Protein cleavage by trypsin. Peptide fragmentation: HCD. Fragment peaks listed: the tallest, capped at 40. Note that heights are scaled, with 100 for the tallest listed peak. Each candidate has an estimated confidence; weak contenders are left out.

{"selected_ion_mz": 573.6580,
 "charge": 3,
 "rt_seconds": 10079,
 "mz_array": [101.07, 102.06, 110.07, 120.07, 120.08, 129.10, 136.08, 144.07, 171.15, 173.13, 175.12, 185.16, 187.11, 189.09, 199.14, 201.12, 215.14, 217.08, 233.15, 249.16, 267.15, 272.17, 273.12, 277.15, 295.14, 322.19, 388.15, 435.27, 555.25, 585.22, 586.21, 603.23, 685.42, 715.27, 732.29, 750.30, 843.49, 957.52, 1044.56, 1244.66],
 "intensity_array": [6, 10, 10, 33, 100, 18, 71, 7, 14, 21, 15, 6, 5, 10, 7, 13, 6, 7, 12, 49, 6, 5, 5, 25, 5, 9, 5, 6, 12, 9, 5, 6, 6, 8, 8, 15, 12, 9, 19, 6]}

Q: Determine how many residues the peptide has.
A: Peptide length = 15 residues.

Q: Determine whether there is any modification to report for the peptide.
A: No, there is none to report.

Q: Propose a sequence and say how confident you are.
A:
  YLVVSLSNGTIHIFR 99%

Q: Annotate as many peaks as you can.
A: H immonium = 110.07, F immonium = 120.08, Y immonium = 136.08, int. VV-CO = 171.15, int. SL-CO = 173.13, y1 = 175.12, int. VS = 187.11, int. VV = 199.14, int. SL = 201.12, int. TI = 215.14, a2 = 249.16, int. NGT = 273.12, b2 = 277.15, y2 = 322.19, y3 = 435.27, y5 = 685.42, y7 = 843.49, y8 = 957.52, y9 = 1044.56

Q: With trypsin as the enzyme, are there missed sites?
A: No missed sites.

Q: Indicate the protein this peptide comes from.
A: E3 ubiquitin-protein ligase TRIM56 (TRIM56, Q9BRZ2), residues 735 to 749.

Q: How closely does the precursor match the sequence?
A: m/z (calc) = 573.6578; error = +0.4 ppm.